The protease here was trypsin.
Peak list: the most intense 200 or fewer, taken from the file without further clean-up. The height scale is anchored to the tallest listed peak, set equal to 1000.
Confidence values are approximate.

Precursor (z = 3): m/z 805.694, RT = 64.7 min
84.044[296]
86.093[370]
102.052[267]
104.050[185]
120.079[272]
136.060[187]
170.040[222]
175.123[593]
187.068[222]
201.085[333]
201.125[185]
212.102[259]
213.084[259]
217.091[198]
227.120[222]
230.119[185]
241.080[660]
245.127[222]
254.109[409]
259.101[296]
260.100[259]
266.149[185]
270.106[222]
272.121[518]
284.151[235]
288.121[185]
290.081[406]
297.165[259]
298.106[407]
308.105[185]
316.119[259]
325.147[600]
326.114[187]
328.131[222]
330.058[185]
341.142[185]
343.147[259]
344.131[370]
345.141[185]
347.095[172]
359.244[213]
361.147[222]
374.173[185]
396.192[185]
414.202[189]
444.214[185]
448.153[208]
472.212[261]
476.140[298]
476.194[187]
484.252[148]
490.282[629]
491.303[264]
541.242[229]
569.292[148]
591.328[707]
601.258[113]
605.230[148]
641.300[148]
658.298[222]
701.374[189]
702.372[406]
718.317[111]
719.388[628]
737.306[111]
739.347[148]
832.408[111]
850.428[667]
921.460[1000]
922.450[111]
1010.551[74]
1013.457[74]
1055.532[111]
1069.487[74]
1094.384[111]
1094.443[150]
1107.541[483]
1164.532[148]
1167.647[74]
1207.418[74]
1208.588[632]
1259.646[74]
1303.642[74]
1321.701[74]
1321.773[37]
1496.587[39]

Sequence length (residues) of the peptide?
Residue count: 22.

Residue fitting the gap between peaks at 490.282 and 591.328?
Measured gap 101.046 versus residue mass 101.048: a match to threonine (T).

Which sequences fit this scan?
EAAAFC(cam)EGEEITGEAMQTMLAR - secure, 99%

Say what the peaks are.
84.044	immonium E-H2O
86.093	immonium L/I
102.052	a1
120.079	immonium F
175.123	y1
187.068	internal EG
201.085	b2
254.109	b3-H2O
270.106	internal TGE-H2O
272.121	b3
288.121	internal TGE
290.081	internal C(cam)E
298.106	internal EGE-H2O
308.105	internal FC(cam)
316.119	internal EGE
325.147	b4-H2O
343.147	b4
359.244	y3
472.212	b5-H2O
476.140	internal C(cam)EGE
490.282	y4
591.328	y5
701.374	y6-H2O
702.372	y6-NH3
719.388	y6
832.408	y7-H2O
850.428	y7
921.460	y8
922.450	y8 iso1
1094.384	b10
1107.541	y10
1208.588	y11
1303.642	y12-H2O
1321.701	y12

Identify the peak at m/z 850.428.
The identity of the m/z 850.428 peak is y7: the last 7 residues (MQTMLAR), charge 1+.

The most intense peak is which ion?
Identity of m/z 921.460: y8 - the last 8 residues (AMQTMLAR), charge 1+.

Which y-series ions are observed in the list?
y1, y3, y4, y5, y6, y7, y8, y10, y11 and y12.